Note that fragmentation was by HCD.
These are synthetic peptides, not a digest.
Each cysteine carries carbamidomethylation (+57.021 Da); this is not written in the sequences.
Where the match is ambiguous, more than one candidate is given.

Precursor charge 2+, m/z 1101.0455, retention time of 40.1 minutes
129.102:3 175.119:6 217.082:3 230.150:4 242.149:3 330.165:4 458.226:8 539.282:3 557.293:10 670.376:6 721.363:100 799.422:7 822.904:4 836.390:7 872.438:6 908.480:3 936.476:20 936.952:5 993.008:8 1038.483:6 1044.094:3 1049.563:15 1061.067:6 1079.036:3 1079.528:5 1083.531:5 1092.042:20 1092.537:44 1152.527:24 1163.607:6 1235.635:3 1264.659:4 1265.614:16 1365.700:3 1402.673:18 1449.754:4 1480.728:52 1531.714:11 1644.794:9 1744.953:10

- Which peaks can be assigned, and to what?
  175.119: y(1), 721.363: y(6), 836.390: y(7), 1038.483: y(9), 1152.527: y(10), 1265.614: y(11), 1402.673: y(12), 1531.714: y(13), 1644.794: y(14), 822.904: y(14) 2+, 872.438: y(15) 2+, 993.008: y(17) 2+, 217.082: b(2), 330.165: b(3), 458.226: b(4), 557.293: b(5), 670.376: b(6), 799.422: b(7), 936.476: b(8), 1049.563: b(9), 1163.607: b(10), 1264.659: b(11), 1365.700: b(12), 1480.728: b(13), 539.282: b(5)-H2O, 908.480: a(8), 1092.042: parent-H2O 2+, 1092.537: parent-NH3 2+, 242.149: int(IQ)

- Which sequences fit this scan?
  SEIQVLEHLNTTDPNSTFR (99%)

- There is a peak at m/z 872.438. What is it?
  m/z 872.438 = y(15) 2+; the last 15 residues (VLEHLNTTDPNSTFR), charge 2+.

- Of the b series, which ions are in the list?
  b2, b3, b4, b5, b6, b7, b8, b9, b10, b11, b12 and b13.

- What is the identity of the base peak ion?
  m/z 721.363 is y(6): the last 6 residues (PNSTFR), charge 1+.

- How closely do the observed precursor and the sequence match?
  The deviation from the calculated m/z of 1101.0453 is +0.2 ppm.